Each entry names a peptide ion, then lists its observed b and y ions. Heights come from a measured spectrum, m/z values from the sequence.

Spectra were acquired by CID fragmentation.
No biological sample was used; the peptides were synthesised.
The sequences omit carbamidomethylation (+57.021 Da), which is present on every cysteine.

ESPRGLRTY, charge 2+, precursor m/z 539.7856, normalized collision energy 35
182.08 30 y1
283.13 40 y2
383.22 10 y6²⁺
398.72 120 b7²⁺
431.75 230 y7²⁺
439.23 50 y3
449.25 220 b8²⁺
470.24 30 b4
475.26 999 y8²⁺
527.26 10 b5
552.31 10 y4
609.34 120 y5
640.34 20 b6
862.49 30 y7
897.49 10 b8

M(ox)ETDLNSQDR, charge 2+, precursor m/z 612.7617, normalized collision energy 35
175.12 37 y1
277.09 407 b2
290.15 148 y2
378.13 166 b3
418.20 148 y3
474.72 55 y8²⁺
493.16 240 b4
505.24 555 y4
539.24 111 y9²⁺
606.24 74 b5
619.28 500 y5
720.29 148 b6
732.36 351 y6
807.32 55 b7
847.39 555 y7
935.38 37 b8
948.44 999 y8
1050.40 74 b9
1077.48 55 y9

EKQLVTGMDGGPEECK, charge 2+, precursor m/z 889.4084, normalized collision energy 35
258.14 23 b2
307.14 68 y2
386.20 68 b3
436.19 45 y3
499.29 68 b4
511.70 23 y9²⁺
530.26 23 b10²⁺
540.21 45 y10²⁺
558.77 45 b11²⁺
565.23 23 y4
590.73 45 y11²⁺
598.36 136 b5
662.28 159 y5
671.82 45 b13²⁺
696.81 68 y13²⁺
699.40 136 b6
719.30 159 y6
756.43 68 b7
760.84 136 y14²⁺
776.32 749 y7
816.36 136 b15²⁺
824.89 999 y15²⁺
1002.49 409 b9
1022.39 136 y9
1059.51 23 b10
1079.41 522 y10
1116.54 91 b11
1180.46 863 y11
1279.53 363 y12
1342.63 68 b13
1392.61 227 y13
1471.67 91 b14
1520.67 68 y14
1631.70 45 b15

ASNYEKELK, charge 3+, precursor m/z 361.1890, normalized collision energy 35
159.08 70 b2
259.17 10 y4²⁺
260.20 130 y2
389.24 20 y3
405.22 40 y6²⁺
411.69 40 b7²⁺
462.25 569 y7²⁺
505.76 999 y8²⁺
517.33 10 y4
646.38 10 y5

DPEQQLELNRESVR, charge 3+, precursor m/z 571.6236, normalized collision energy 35
213.09 143 b2
323.69 112 y5²⁺
342.13 224 b3
361.22 31 y3
380.71 133 y6²⁺
437.25 397 y7²⁺
470.19 163 b4
490.26 41 y4
501.77 612 y8²⁺
558.31 826 y9²⁺
598.25 122 b5
612.30 20 b10²⁺
622.34 999 y10²⁺
676.83 71 b11²⁺
686.37 979 y11²⁺
711.33 102 b6
750.89 887 y12²⁺
799.42 20 y13²⁺
840.37 71 b7
953.46 10 b8

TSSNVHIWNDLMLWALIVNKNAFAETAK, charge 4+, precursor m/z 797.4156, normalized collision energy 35
333.68 16 y6²⁺
448.24 16 y4
490.26 16 y9²⁺
519.28 113 y5
520.25 48 b9²⁺
547.29 81 y10²⁺
559.31 48 y15³⁺
577.76 48 b10²⁺
596.82 193 y11²⁺
626.29 64 b6
634.31 177 b11²⁺
653.36 274 y12²⁺
666.35 258 y6
678.38 32 y18³⁺
699.83 113 b12²⁺
709.90 451 y13²⁺
716.72 32 y19³⁺
737.38 193 y7
739.37 97 b7
745.42 564 y14²⁺
754.74 48 y20³⁺
756.37 193 b13²⁺
779.41 161 b20³⁺
816.76 32 y21³⁺
817.43 97 b21³⁺
838.46 999 y15²⁺
841.11 274 b22³⁺
849.41 97 b14²⁺
851.43 97 y8
854.46 64 y22³⁺
884.93 145 b15²⁺
890.13 81 b23³⁺
895.00 741 y16²⁺
900.14 64 y23³⁺
913.81 32 b24³⁺
925.45 81 b8
933.17 97 y24³⁺
941.47 129 b16²⁺
956.82 32 b25³⁺
960.52 564 y17²⁺
971.18 48 y25³⁺
979.52 48 y9
990.50 48 b26³⁺
998.01 97 b17²⁺
1014.18 16 b27³⁺
1017.07 81 y18²⁺
1029.20 210 y27³⁺
1039.50 48 b9
1047.55 64 b18²⁺
1074.58 145 y19²⁺
1093.56 16 y10
1104.57 32 b19²⁺
1131.60 48 y20²⁺
1154.52 48 b10
1168.61 32 b20²⁺
1192.63 16 y11
1224.64 64 y21²⁺
1261.15 81 b22²⁺
1267.61 48 b11
1398.65 32 b12
1399.25 32 y24²⁺